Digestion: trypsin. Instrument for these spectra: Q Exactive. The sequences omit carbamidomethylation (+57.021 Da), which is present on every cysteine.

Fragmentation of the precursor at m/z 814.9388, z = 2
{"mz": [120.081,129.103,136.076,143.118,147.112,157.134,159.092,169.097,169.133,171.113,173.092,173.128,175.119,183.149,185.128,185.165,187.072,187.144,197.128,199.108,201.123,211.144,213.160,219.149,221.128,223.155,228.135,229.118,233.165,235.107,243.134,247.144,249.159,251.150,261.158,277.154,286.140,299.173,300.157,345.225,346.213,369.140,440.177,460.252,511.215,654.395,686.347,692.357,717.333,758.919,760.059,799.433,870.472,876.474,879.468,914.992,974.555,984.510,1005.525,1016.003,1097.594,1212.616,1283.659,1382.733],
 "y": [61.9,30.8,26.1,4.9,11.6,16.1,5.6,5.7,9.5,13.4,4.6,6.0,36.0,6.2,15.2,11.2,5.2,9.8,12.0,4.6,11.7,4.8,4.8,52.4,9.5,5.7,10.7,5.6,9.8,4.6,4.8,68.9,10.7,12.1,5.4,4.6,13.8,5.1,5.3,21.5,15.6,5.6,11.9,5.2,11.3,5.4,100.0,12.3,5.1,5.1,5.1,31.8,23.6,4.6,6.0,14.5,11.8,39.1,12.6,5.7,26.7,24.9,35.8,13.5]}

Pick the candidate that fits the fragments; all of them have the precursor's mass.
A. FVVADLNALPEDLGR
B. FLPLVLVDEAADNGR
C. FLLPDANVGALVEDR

A, peptide FVVADLNALPEDLGR.

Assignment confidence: 99%
What each peak is:
- imm(F), 120.081
- internal VA-CO, 143.118
- internal AL-CO, 157.134
- internal VA, 171.113
- y1, 175.119
- internal LP-CO, 183.149
- internal AL, 185.128
- internal AD, 187.072
- internal DL-CO, 201.123
- internal LP, 211.144
- a2, 219.149
- internal LN, 228.135
- internal DL, 229.118
- b2, 247.144
- internal VAD, 286.140
- internal LNA, 299.173
- internal ADL, 300.157
- y3, 345.225
- b3, 346.213
- y4, 460.252
- y6, 686.347
- y7, 799.433
- y8, 870.472
- y9, 984.510
- y10, 1097.594
- y11, 1212.616
- y12, 1283.659
- y13, 1382.733